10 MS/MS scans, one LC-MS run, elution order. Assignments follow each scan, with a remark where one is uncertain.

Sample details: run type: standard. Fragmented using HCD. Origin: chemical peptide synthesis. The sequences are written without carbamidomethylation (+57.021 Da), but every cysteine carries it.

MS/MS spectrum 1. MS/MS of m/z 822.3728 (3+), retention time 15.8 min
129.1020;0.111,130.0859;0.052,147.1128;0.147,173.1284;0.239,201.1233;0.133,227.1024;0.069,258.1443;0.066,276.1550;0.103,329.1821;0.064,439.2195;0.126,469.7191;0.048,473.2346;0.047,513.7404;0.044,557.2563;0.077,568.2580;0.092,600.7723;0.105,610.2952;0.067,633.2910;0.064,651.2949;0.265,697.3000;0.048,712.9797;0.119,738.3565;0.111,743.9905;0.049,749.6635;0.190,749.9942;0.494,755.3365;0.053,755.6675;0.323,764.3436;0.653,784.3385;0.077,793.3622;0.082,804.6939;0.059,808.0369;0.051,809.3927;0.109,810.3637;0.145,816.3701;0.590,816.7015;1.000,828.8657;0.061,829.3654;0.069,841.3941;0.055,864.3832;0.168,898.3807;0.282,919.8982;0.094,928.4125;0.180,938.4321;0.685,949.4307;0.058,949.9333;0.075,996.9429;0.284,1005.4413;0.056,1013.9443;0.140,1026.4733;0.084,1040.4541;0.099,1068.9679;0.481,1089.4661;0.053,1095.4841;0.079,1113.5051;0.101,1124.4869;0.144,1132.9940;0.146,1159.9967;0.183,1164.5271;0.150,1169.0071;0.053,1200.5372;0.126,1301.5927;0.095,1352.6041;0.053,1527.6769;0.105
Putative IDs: {"SLQGSHQAEPETSSKNSEEYEK": 0.99}
Precursor error: -1.0 ppm
Explained intensity: 89%
Measured neutral mass: 2464.097 Da
Interpreted peaks: 129.1020 [y1-H2O]; 130.0859 [y1-NH3]; 147.1128 [y1]; 173.1284 [a2]; 201.1233 [b2]; 227.1024 [int. EP]; 258.1443 [y2-H2O]; 276.1550 [y2]; 329.1821 [b3]; 439.2195 [y3]; 469.7191 [b9^2]; 473.2346 [b5]; 513.7404 [y8^2]; 557.2563 [y9^2]; 568.2580 [y4]; 600.7723 [y10^2]; 610.2952 [b6]; 633.2910 [b12^2]; 651.2949 [y11^2]; 697.3000 [y5]; 712.9797 [y19^3]; 738.3565 [b7]; 755.3365 [y13-H2O^2]; 755.6675 [y20^3]; 764.3436 [y13^2]; 784.3385 [y6]; 793.3622 [y21^3]; 809.3927 [b8]; 816.3701 [precursor-H2O^3]; 816.7015 [precursor-NH3^3]; 828.8657 [y14^2]; 829.3654 [y14^2 isotope]; 841.3941 [b16^2]; 864.3832 [y15^2]; 898.3807 [y7]; 919.8982 [y16-NH3^2]; 928.4125 [y16^2]; 938.4321 [b9]; 949.4307 [b18^2]; 949.9333 [b18^2 isotope]; 996.9429 [y17^2]; 1005.4413 [b19-NH3^2]; 1013.9443 [b19^2]; 1026.4733 [y8]; 1040.4541 [y18^2]; 1068.9679 [y19^2]; 1095.4841 [b20^2]; 1113.5051 [y9]; 1124.4869 [y20-NH3^2]; 1132.9940 [y20^2]; 1159.9967 [b21^2]; 1164.5271 [b11]; 1200.5372 [y10]; 1301.5927 [y11]; 1352.6041 [b13]; 1527.6769 [y13]

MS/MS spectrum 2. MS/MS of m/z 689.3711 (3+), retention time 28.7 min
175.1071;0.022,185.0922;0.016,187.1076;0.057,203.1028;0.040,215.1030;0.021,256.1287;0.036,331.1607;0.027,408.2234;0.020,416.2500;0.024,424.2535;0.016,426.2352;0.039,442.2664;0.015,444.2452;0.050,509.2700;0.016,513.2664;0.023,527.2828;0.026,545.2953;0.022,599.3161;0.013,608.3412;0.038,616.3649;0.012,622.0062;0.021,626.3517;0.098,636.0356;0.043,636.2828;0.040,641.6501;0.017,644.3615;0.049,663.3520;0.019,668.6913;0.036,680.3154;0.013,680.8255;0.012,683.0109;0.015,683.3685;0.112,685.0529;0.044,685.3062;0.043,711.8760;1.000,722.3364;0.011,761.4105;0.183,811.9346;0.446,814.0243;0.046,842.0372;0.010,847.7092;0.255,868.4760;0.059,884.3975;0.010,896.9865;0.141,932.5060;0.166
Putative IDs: {"TTAGLTVPGATPSRPTPGAASR": 0.90}
Precursor error: -0.1 ppm
Explained intensity: 77%
Measured neutral mass: 2065.091 Da
Interpreted peaks: 175.1071 [a2]; 185.0922 [b2-H2O]; 203.1028 [b2]; 256.1287 [b3-H2O]; 331.1607 [b4]; 416.2500 [a5]; 426.2352 [b5-H2O]; 444.2452 [b5]; 527.2828 [b6-H2O]; 545.2953 [b6]; 599.3161 [y12^2]; 616.3649 [a7]; 622.0062 [y20^3]; 626.3517 [b7-H2O]; 644.3615 [b7]; 663.3520 [y14^2]; 683.3685 [precursor-H2O^3]; 711.8760 [y15^2]; 761.4105 [y16^2]; 811.9346 [y17^2]; 868.4760 [y18^2]; 896.9865 [y19^2]; 932.5060 [y20^2]

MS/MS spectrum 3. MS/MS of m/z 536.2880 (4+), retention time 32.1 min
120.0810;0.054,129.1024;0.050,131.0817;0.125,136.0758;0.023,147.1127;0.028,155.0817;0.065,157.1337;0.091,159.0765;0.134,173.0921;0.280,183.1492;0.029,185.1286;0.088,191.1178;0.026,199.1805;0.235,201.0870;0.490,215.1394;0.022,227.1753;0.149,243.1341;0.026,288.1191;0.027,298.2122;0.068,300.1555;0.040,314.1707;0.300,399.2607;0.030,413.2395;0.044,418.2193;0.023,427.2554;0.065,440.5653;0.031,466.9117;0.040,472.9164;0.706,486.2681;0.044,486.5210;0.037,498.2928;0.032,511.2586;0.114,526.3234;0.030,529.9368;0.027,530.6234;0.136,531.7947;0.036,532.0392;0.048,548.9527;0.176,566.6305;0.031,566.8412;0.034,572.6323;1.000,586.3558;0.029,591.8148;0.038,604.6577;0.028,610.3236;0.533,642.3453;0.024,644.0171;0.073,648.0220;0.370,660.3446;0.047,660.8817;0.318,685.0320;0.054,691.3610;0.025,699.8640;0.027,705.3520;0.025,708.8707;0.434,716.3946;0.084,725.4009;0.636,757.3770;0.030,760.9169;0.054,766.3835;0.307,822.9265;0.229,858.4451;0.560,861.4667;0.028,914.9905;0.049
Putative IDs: {"AELIAIDPHAAHGSEVDRLK": 0.90}
Precursor error: -0.0 ppm
Explained intensity: 75%
Measured neutral mass: 2141.123 Da
Interpreted peaks: 129.1024 [y1-H2O]; 147.1127 [y1]; 157.1337 [int. IA-CO]; 173.0921 [a2]; 185.1286 [int. IA]; 199.1805 [int. LI-CO]; 201.0870 [b2]; 215.1394 [int. EL-CO]; 227.1753 [int. LI]; 243.1341 [int. EL]; 298.2122 [int. LIA]; 300.1555 [int. AID]; 314.1707 [b3]; 399.2607 [a4]; 413.2395 [int. IAID]; 427.2554 [b4]; 440.5653 [y12^3]; 472.9164 [y13^3]; 486.2681 [y18^4]; 486.5210 [y18^4 isotope]; 498.2928 [b5]; 511.2586 [y14^3]; 548.9527 [y15^3]; 572.6323 [y16^3]; 591.8148 [y11^2]; 610.3236 [y17^3]; 648.0220 [y18^3]; 660.3446 [y12^2]; 699.8640 [y13-H2O^2]; 708.8707 [y13^2]; 757.3770 [y14-H2O^2]; 766.3835 [y14^2]; 822.9265 [y15^2]; 858.4451 [y16^2]; 914.9905 [y17^2]

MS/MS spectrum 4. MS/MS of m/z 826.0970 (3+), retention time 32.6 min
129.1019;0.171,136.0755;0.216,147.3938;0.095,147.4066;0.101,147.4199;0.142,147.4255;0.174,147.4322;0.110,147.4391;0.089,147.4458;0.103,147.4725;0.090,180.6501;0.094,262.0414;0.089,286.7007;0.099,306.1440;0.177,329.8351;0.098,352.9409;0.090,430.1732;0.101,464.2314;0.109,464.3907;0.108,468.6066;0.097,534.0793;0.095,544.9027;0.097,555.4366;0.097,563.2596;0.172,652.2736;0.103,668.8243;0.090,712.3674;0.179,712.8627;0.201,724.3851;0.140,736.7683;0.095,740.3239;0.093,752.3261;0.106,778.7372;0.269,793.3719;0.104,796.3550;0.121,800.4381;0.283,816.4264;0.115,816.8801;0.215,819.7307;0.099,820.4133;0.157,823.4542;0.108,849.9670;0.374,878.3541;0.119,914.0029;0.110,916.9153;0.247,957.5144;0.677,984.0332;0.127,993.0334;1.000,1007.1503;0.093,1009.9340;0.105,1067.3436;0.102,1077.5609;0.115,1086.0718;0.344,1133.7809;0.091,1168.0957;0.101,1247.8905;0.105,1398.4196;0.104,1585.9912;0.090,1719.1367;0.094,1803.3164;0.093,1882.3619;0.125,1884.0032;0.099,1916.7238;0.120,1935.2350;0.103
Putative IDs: {"AAYWASQVSENRPVCKAIIQGK": 0.90}
Precursor error: -0.0 ppm
Explained intensity: 44%
Measured neutral mass: 2475.269 Da
Interpreted peaks: 129.1019 [y1-H2O]; 136.0755 [imm(Y)]; 306.1440 [b3]; 563.2596 [b5]; 724.3851 [y19^3]; 778.7372 [y20^3]; 800.4381 [y14^2]; 820.4133 [precursor-NH3^3]; 849.9670 [y15^2]; 914.0029 [y16^2]; 957.5144 [y17^2]; 984.0332 [y18-H2O^2]; 993.0334 [y18^2]; 1077.5609 [y19-NH3^2]; 1086.0718 [y19^2]

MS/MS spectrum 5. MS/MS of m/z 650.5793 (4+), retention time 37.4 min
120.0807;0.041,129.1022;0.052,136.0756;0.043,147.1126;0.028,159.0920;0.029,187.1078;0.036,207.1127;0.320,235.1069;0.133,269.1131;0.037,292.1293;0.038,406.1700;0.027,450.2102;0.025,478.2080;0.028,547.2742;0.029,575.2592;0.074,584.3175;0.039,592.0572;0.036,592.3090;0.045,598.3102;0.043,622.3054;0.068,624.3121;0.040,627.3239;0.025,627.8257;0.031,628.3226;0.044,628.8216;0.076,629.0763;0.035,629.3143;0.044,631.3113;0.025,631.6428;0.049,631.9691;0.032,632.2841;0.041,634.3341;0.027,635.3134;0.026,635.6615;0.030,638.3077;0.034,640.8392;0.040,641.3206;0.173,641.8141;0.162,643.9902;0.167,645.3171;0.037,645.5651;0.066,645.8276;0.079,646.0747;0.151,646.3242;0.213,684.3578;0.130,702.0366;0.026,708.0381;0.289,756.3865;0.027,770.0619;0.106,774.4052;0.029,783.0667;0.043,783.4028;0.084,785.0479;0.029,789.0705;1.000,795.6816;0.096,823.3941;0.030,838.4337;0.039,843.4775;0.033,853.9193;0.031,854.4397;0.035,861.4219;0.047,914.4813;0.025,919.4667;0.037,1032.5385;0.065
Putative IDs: {"SFGWASCLLNHQRIHSGEKPFK": 0.60, "none of these": 0.40}
Measured neutral mass: 2598.288 Da
Interpreted peaks: 120.0807 [imm(F)]; 129.1022 [y1-H2O]; 147.1126 [y1]; 159.0920 [imm(W)]; 207.1127 [a2]; 235.1069 [b2]; 292.1293 [b3]; 450.2102 [a4]; 478.2080 [b4]; 592.0572 [y20^4]; 592.3090 [y20^4 isotope]; 628.8216 [y21^4]; 629.0763 [y21^4 isotope]; 646.0747 [precursor-H2O^4]; 646.3242 [precursor-NH3^4]; 684.3578 [y17^3]; 708.0381 [y18^3]; 770.0619 [y19^3]; 789.0705 [y20^3]

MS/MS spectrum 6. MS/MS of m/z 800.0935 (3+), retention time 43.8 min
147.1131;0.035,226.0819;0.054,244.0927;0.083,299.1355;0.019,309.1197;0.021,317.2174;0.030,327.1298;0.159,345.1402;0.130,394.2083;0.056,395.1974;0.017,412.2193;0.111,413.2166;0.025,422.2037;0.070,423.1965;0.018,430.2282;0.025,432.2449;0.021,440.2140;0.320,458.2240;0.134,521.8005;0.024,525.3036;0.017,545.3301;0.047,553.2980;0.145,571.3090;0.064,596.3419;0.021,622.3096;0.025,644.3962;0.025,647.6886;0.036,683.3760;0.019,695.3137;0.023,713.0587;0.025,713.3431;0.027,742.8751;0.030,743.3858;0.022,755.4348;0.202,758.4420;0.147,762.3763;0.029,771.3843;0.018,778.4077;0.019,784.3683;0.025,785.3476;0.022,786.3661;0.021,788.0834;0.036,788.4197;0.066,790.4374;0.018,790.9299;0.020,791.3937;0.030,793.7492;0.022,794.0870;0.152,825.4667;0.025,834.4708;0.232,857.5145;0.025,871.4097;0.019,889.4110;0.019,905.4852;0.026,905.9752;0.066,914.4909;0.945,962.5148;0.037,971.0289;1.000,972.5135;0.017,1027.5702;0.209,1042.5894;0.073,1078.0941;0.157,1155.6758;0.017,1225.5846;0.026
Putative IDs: {"ENTIICASPKELQGVNVIDAVK": 0.99}
Precursor error: +0.5 ppm
Explained intensity: 86%
Measured neutral mass: 2397.259 Da
Interpreted peaks: 147.1131 [y1]; 226.0819 [b2-H2O]; 244.0927 [b2]; 317.2174 [y3]; 327.1298 [b3-H2O]; 345.1402 [b3]; 430.2282 [a4]; 432.2449 [y4]; 440.2140 [b4-H2O]; 458.2240 [b4]; 521.8005 [y10^2]; 545.3301 [y5]; 553.2980 [b5-H2O]; 571.3090 [b5]; 596.3419 [int. PKELQ]; 622.3096 [b11^2]; 644.3962 [y6]; 742.8751 [b13^2]; 755.4348 [y14^2]; 758.4420 [y7]; 762.3763 [b14-H2O^2]; 771.3843 [b14^2]; 784.3683 [b7-H2O]; 785.3476 [b7-NH3]; 790.4374 [y15-NH3^2]; 794.0870 [precursor-H2O^3]; 825.4667 [y16-H2O^2]; 834.4708 [y16^2]; 857.5145 [y8]; 889.4110 [b8]; 905.4852 [y17-H2O^2]; 905.9752 [y17-NH3^2]; 914.4909 [y17^2]; 962.5148 [y18-NH3^2]; 971.0289 [y18^2]; 1027.5702 [y19^2]; 1042.5894 [y10]; 1078.0941 [y20^2]; 1155.6758 [y11]; 1225.5846 [b11-H2O]

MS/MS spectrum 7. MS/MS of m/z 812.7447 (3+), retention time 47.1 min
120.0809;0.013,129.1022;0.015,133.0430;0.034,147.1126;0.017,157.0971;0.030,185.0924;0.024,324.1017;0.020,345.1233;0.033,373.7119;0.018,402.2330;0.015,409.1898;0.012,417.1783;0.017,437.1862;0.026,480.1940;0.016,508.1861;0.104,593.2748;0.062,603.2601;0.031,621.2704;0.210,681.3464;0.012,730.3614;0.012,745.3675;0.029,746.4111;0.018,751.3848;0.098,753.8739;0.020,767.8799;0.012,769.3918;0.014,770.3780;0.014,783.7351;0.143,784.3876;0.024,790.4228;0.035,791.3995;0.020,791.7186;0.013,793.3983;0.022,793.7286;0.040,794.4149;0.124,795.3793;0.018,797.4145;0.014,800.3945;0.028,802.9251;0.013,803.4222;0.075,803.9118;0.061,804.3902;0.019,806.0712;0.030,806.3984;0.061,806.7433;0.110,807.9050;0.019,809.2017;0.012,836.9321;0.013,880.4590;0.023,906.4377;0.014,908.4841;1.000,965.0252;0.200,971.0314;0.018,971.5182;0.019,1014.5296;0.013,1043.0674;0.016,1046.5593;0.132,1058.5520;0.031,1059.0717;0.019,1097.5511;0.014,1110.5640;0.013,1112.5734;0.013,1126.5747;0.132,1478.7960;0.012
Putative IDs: {"SPCYIPIVSSATLWDRSTPSAK": 0.90}
Precursor error: -1.3 ppm
Explained intensity: 78%
Measured neutral mass: 2435.212 Da
Interpreted peaks: 129.1022 [y1-H2O]; 133.0430 [imm(C(cam))]; 147.1126 [y1]; 157.0971 [a2]; 185.0924 [b2]; 324.1017 [int. CY]; 345.1233 [b3]; 373.7119 [y7^2]; 402.2330 [y4]; 437.1862 [int. CYI]; 480.1940 [a4]; 508.1861 [b4]; 593.2748 [a5]; 603.2601 [b5-H2O]; 621.2704 [b5]; 745.3675 [y14-NH3^2]; 746.4111 [y7]; 751.3848 [y20^3]; 753.8739 [y14^2]; 783.7351 [y21^3]; 794.4149 [y15-H2O^2]; 803.4222 [y15^2]; 806.7433 [precursor-H2O^3]; 908.4841 [y17^2]; 965.0252 [y18^2]; 1046.5593 [y19^2]; 1126.5747 [y20^2]

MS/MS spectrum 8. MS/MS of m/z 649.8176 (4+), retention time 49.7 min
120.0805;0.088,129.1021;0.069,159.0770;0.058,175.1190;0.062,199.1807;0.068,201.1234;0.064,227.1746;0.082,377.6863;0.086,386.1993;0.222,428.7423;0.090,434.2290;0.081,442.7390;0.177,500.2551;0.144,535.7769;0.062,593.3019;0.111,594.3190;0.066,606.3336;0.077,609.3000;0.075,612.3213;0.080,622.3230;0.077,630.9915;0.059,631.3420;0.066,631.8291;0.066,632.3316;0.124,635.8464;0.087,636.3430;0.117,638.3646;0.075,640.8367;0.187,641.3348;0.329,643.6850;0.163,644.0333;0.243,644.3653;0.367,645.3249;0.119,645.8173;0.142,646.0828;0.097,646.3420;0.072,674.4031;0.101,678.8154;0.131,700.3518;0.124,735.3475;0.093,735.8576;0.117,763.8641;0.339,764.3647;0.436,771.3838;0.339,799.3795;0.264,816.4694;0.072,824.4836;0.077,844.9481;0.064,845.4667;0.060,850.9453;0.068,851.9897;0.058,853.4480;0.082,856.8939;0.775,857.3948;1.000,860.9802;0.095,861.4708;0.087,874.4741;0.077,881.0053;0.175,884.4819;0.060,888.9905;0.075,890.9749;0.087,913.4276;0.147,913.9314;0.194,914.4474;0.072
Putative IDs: {"AARTWNALDAGLYDHFNATFWR": 0.90}
Precursor error: +0.2 ppm
Explained intensity: 54%
Measured neutral mass: 2595.241 Da
Interpreted peaks: 120.0805 [imm(F)]; 175.1190 [y1]; 377.6863 [b7-NH3^2]; 386.1993 [b7^2]; 434.2290 [b8-NH3^2]; 442.7390 [b8^2]; 500.2551 [b9^2]; 535.7769 [b10^2]; 609.3000 [y15^3]; 612.3213 [b12-NH3^2]; 645.3249 [precursor-H2O^4]; 678.8154 [y10^2]; 700.3518 [b6]; 735.3475 [y11^2]; 763.8641 [y12^2]; 764.3647 [y12^2 isotope]; 771.3838 [b7]; 799.3795 [y13^2]; 856.8939 [y14^2]; 857.3948 [y14^2 isotope]; 884.4819 [b8]; 913.4276 [y15^2]; 913.9314 [y15^2 isotope]

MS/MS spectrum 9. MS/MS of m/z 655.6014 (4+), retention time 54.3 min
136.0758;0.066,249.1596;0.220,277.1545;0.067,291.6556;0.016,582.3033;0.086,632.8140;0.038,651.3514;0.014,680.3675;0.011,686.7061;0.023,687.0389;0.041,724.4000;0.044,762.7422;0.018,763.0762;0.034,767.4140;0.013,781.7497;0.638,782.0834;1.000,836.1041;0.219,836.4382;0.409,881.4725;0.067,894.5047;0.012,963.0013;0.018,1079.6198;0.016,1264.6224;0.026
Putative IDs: {"LYGDIPRELIGKPLEDLDPFYR": 0.90}
Precursor error: +0.8 ppm
Explained intensity: 95%
Measured neutral mass: 2618.376 Da
Interpreted peaks: 136.0758 [imm(Y)]; 249.1596 [a2]; 277.1545 [b2]; 291.6556 [y4^2]; 582.3033 [y4]; 632.8140 [y10^2]; 686.7061 [y17^3]; 687.0389 [y17^3 isotope]; 724.4000 [y18^3]; 762.7422 [y19^3]; 763.0762 [y19^3 isotope]; 781.7497 [y20^3]; 782.0834 [y20^3 isotope]; 836.1041 [y21^3]; 836.4382 [y21^3 isotope]; 1264.6224 [y10]

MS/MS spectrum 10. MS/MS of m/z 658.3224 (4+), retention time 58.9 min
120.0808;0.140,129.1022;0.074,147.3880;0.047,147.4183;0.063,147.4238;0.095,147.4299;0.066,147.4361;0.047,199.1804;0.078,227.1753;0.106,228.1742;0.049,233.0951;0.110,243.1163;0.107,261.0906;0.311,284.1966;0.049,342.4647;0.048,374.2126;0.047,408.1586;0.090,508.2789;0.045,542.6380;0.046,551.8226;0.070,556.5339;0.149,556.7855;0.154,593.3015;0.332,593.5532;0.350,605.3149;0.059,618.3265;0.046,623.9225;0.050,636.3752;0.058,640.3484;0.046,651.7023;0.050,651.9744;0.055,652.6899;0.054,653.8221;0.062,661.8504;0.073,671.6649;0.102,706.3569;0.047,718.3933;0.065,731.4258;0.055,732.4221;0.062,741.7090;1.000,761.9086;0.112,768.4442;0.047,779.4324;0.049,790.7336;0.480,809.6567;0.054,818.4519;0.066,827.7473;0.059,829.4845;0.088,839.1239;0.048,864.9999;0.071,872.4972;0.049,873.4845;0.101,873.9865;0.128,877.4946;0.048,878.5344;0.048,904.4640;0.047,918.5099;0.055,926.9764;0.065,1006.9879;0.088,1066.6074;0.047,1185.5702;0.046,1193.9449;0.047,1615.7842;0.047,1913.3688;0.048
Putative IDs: {"MEFPLCGCLSLILHHFADKEGR": 0.90}
Precursor error: +0.1 ppm
Explained intensity: 63%
Measured neutral mass: 2629.260 Da
Interpreted peaks: 120.0808 [imm(F)]; 199.1804 [int. LI-CO]; 227.1753 [int. LI]; 233.0951 [a2]; 261.0906 [b2]; 408.1586 [b3]; 508.2789 [y13^3]; 556.5339 [y19^4]; 556.7855 [y19^4 isotope]; 593.3015 [y20^4]; 593.5532 [y20^4 isotope]; 605.3149 [y10^2]; 618.3265 [y16^3]; 653.8221 [precursor-H2O^4]; 661.8504 [y11^2]; 671.6649 [y17^3]; 718.3933 [y12^2]; 741.7090 [y19^3]; 761.9086 [y13^2]; 790.7336 [y20^3]; 818.4519 [y14^2]; 926.9764 [y16^2]; 1006.9879 [y17^2]